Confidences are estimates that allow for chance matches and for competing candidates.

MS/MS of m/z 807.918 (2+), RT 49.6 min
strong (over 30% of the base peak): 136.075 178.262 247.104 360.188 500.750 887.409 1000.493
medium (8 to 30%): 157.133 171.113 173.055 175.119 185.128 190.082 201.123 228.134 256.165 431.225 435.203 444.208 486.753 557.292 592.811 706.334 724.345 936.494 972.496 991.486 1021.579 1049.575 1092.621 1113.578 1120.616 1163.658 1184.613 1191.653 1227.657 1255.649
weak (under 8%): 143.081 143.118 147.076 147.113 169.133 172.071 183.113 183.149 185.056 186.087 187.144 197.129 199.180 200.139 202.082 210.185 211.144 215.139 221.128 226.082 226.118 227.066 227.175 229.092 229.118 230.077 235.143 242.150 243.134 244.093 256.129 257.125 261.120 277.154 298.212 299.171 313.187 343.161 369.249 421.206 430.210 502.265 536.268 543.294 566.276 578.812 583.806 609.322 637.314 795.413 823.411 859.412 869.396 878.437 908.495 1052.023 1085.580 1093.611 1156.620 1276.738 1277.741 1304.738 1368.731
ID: M[Oxidation]RYVASYLLAALGGN
Probability correct: 0.99
Mods: oxidation on M1; Elemental formula: C72H115N19O21S; Calculated monoisotopic mass: 1613.8236 Da; Bonds covered: 10 of 14; From protein: Large ribosomal subunit protein P2 (RPLP2, P05387); Position in protein: 1-15; Organism: Homo sapiens; Order taken from the database: M1-V4, G14-N15
Fragment matches: {"Imm-Y": 136.075, "internal AA": 143.081, "internal VA-CO": 143.118, "internal LA-CO": 157.133, "internal VA": 171.113, "y2-H2O": 172.071, "y2-NH3": 173.055, "internal LA": 185.128, "y2": 190.082, "internal LL-CO": 199.180, "internal LL": 227.175, "internal LGG": 228.134, "y3-H2O": 229.092, "y3-NH3": 230.077, "internal ALG": 242.150, "y3": 247.104, "internal LAA": 256.165, "internal YL": 277.154, "internal LLA": 298.212, "internal ALGG": 299.171, "internal AALG": 313.187, "y4-NH3": 343.161, "y4": 360.188, "internal LLAA": 369.249, "internal YVAS": 421.206, "y5": 431.225, "b7-H2O(2+)": 435.203, "b7(2+)": 444.208, "b8(2+)": 500.750, "y6": 502.265, "b9(2+)": 557.292, "b4": 566.276, "b10-H2O(2+)": 583.806, "b10(2+)": 592.811, "a5": 609.322, "b5": 637.314, "b6-H2O": 706.334, "b6": 724.345, "b7-CH4SO": 823.411, "a7": 859.412, "b7-H2O": 869.396, "b7": 887.409, "b8-CH4SO": 936.494, "a8": 972.496, "b8": 1000.493, "b9-CH4SO": 1049.575, "a9": 1085.580, "b9": 1113.578, "b10-CH4SO": 1120.616, "a10": 1156.620, "b10": 1184.613, "b11-CH4SO": 1191.653, "a11": 1227.657, "b11": 1255.649, "b12-CH4SO": 1304.738, "b12": 1368.731}

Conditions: The sample was prepared from Homo sapiens. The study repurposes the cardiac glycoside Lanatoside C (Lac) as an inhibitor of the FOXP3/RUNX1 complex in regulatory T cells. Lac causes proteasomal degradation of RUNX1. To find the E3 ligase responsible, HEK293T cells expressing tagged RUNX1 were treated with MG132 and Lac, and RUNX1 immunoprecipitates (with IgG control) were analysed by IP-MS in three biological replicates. Conditions of this sample: strain: HEK293T expressing RUNX1-Clu-Myc; genotype: overexpression of RUNX1-Clu-Myc; treatment: MG132 then Lanatoside C; dose: MG132 5 µM; time: MG132 1 h, then Lanatoside C 6 h. For digestion, trypsin was used. Spectra from Orbitrap Fusion Lumos, fragmentation method HCD.